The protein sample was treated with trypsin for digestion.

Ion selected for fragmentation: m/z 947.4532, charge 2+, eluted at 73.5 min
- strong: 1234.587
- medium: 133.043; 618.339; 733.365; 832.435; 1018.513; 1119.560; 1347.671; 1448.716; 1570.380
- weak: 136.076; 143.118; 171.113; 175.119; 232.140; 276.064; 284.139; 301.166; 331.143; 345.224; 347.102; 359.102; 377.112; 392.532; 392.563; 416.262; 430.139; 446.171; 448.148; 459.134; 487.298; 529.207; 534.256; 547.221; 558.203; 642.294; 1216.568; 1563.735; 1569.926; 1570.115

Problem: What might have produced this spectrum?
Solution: VAC(cam)DTIDTWVDMAALGR
Confidence in the match: high, 90%

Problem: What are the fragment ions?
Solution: y1 at 175.119; y2 at 232.140; y3 at 345.224; y4 at 416.262; y5 at 487.298; y6 at 618.339; y7 at 733.365; y8 at 832.435; y9 at 1018.513; y10 at 1119.560; y11 at 1234.587; y12 at 1347.671; y13 at 1448.716; y14 at 1563.735; b2 at 171.113; b3 at 331.143; b4 at 446.171; b5 at 547.221; y11-H2O at 1216.568; b5-H2O at 529.207; b6-H2O at 642.294; a2 at 143.118; internal C(cam)D at 276.064; internal AC(cam)D at 347.102; internal C(cam)DT-H2O at 359.102; internal C(cam)DT at 377.112; internal AC(cam)DT at 448.148; imm C(cam) at 133.043

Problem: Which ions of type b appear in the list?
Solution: b2, b3, b4 and b5.